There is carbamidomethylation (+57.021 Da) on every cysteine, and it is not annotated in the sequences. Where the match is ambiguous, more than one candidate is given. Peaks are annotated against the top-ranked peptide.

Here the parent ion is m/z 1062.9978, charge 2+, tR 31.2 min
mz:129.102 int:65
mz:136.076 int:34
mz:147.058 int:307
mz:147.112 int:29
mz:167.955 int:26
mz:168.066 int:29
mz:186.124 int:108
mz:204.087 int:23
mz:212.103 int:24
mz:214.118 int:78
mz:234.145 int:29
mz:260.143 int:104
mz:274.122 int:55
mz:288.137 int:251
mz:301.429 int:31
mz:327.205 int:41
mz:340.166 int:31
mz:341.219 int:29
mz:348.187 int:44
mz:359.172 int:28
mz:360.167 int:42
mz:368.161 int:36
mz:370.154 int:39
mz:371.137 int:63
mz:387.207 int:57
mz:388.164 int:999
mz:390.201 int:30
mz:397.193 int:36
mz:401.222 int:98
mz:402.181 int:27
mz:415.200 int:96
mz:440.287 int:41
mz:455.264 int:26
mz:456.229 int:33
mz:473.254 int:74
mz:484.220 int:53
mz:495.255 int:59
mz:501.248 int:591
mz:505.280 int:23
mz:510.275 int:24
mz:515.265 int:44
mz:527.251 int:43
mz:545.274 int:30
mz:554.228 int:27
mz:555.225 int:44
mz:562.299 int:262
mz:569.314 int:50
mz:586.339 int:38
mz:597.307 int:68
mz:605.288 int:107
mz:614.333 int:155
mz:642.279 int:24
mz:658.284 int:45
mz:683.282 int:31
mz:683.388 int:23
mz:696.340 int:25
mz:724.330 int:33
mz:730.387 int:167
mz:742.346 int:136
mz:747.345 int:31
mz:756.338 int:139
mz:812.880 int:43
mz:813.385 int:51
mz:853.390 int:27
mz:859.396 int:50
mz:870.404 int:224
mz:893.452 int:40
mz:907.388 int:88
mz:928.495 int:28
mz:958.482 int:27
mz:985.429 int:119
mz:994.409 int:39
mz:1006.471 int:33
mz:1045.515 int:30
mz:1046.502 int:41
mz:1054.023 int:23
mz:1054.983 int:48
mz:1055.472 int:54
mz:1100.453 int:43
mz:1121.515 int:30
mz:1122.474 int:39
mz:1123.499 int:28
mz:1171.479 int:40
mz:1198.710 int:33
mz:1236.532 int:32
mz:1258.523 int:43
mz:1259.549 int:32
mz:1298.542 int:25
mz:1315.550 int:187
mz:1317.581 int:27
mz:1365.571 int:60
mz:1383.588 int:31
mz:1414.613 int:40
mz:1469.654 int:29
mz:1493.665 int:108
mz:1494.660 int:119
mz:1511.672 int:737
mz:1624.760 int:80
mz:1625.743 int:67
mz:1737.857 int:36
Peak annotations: 147.112 -> y1, 390.201 -> y3, 605.288 -> y5, 742.346 -> y6, 813.385 -> y7, 870.404 -> y8, 985.429 -> y9, 1100.453 -> y10, 1171.479 -> y11, 1258.523 -> y12, 1315.550 -> y13, 658.284 -> y13++, 1414.613 -> y14, 1511.672 -> y15, 756.338 -> y15++, 1624.760 -> y16, 812.880 -> y16++, 1737.857 -> y17, 388.164 -> b3, 501.248 -> b4, 614.333 -> b5, 129.102 -> y1-H2O, 724.330 -> y6-H2O, 853.390 -> y8-NH3, 1493.665 -> y15-H2O, 1494.660 -> y15-NH3, 370.154 -> b3-H2O, 371.137 -> b3-NH3, 484.220 -> b4-NH3, 597.307 -> b5-NH3, 859.396 -> b17-H2O++, 360.167 -> a3, 473.254 -> a4, 586.339 -> a5, 455.264 -> int. MLLP
Sequence: (+43.01)-NVMLLPVGSADDGAHSQNEK (25%); else something else (75%)
Observed mass: 2123.981 Da

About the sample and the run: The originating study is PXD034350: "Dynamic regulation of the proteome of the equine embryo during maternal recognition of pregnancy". Sample organism: Equus caballus. Conditions of this sample: material: embryo (conceptus). Protease for the digest: trypsin. Mass spectrometer: Q Exactive HF. Fragmentation method: HCD.